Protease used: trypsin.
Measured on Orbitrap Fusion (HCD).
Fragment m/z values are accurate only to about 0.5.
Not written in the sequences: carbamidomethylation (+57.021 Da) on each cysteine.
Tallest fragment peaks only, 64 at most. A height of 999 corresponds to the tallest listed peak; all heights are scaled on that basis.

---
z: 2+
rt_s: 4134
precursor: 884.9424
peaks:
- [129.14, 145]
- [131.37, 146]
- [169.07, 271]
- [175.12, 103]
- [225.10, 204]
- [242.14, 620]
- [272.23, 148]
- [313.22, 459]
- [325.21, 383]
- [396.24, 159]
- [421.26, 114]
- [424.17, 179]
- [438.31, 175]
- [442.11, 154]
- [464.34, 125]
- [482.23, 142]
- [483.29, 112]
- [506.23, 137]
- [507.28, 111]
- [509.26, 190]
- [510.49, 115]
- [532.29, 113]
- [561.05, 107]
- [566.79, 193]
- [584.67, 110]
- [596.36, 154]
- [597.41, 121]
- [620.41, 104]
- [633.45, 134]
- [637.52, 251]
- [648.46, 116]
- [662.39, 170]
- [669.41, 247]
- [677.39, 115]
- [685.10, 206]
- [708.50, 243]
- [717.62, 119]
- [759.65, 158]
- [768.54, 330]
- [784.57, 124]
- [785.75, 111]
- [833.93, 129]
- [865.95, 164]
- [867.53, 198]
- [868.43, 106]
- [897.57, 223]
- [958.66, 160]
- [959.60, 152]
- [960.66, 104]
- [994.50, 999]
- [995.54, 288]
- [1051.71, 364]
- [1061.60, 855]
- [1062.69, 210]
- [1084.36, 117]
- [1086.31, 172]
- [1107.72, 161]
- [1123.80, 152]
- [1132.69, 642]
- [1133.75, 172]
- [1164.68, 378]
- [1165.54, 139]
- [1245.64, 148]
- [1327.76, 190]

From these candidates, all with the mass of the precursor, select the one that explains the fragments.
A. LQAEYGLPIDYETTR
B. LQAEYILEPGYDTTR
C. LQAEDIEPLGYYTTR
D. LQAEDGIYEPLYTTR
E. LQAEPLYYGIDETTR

Option A. Matched fragment ions of the b and y series: 13 for A, 8 for B, 5 for C, 5 for D and 7 for E.

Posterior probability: 99%
Matched peaks:
- y1 +R, 175.12
- y4 +ETT, 506.23
- y5 +Y, 669.41
- y6 +D, 784.57
- y7 +I, 897.57
- y8 +P, 994.50
- y9 +L, 1107.72
- y10 +G, 1164.68
- y11 +Y, 1327.76
- b2 +LQ, 242.14
- b3 +A, 313.22
- b6 +EYG, 662.39
- b11-H2O, 1245.64
- y8 isotope, 995.54
- y10 isotope, 1165.54